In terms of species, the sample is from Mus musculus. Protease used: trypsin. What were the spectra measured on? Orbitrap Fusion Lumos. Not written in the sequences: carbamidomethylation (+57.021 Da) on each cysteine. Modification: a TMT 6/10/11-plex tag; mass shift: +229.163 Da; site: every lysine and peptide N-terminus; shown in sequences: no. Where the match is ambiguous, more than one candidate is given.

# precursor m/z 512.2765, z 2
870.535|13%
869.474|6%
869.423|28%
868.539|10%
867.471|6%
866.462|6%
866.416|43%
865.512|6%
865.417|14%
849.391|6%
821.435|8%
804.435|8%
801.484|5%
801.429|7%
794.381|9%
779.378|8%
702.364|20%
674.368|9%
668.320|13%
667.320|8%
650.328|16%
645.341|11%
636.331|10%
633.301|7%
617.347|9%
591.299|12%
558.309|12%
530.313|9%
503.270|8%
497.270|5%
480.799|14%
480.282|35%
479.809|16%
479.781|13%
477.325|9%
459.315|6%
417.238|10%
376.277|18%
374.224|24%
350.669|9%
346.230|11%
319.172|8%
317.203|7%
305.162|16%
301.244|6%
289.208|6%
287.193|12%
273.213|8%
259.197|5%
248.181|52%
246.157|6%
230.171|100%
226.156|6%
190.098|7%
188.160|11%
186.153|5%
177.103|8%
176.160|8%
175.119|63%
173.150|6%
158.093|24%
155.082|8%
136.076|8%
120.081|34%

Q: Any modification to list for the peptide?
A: Modifications to report: none.

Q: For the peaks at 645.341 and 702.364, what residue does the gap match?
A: The gap comes to 57.023. The residue that fits is glycine (G), residue mass 57.021.

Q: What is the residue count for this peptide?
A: It has 8 residues.

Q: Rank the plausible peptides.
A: GSPSSGFR
Confidence in the match: 99%

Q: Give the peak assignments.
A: 120.081 -> F immonium | 158.093 -> y1-NH3 | 175.119 -> y1 | 230.171 -> cleaved tag | 259.197 -> a1 | 287.193 -> b1 | 305.162 -> y2-NH3 | 346.230 -> a2 | 374.224 -> b2 | 503.270 -> p-H2O++ | 530.313 -> a4 | 558.309 -> b4 | 617.347 -> a5 | 633.301 -> y6-NH3 | 645.341 -> b5 | 650.328 -> y6 | 674.368 -> a6 | 702.364 -> b6

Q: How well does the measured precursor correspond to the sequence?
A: Theory gives m/z 512.2747; the error is then +3.6 ppm.